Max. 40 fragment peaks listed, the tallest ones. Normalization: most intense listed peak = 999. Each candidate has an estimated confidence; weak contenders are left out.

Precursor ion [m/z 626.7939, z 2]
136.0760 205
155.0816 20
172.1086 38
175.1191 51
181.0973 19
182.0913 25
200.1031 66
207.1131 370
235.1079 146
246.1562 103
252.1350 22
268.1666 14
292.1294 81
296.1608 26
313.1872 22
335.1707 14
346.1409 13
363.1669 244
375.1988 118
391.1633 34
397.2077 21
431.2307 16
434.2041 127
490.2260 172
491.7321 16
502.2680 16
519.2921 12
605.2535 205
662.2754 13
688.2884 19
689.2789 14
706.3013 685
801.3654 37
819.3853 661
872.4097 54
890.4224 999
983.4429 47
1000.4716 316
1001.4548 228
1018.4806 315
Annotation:
ion	m/z
y1	175.12
y2	246.16
y3	375.20
y4	490.23
y5	605.25
y6	706.30
y7	819.39
y8	890.42
y9	1018.48
b2	235.11
b3	363.17
b4	434.20
y6-H2O	688.29
y6-NH3	689.28
y8-H2O	872.41
y9-H2O	1000.47
y9-NH3	1001.45
b3-NH3	346.14
a2	207.11
a3	335.17
int QA-CO	172.11
int QA	200.10
int YQ	292.13
int QAL	313.19
imm Y	136.08
First choice: AYQALTDDEAR - 99%
Elemental formula: C52H81N15O21 | Theoretical neutral mass: 1251.5731 Da | Precursor mass error: +0.1 ppm | Explained intensity: 94% | Cleavages seen: 9 of 10 | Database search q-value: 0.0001 | Neutral mass: 1251.573 Da | Stretches of unproven order: A1-Y2

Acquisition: The study covers Spodoptera frugiperda and Trichoplusia ni. Sample conditions: strain: High Five; material: cells; extract: tryptic peptides, high pH reversed-phase prefractionated; method: MaxQuant Andromeda peak list, HCD FTMS. Proteolysis: trypsin. Fragments with a clear isotope pattern were recalculated as singly charged ions.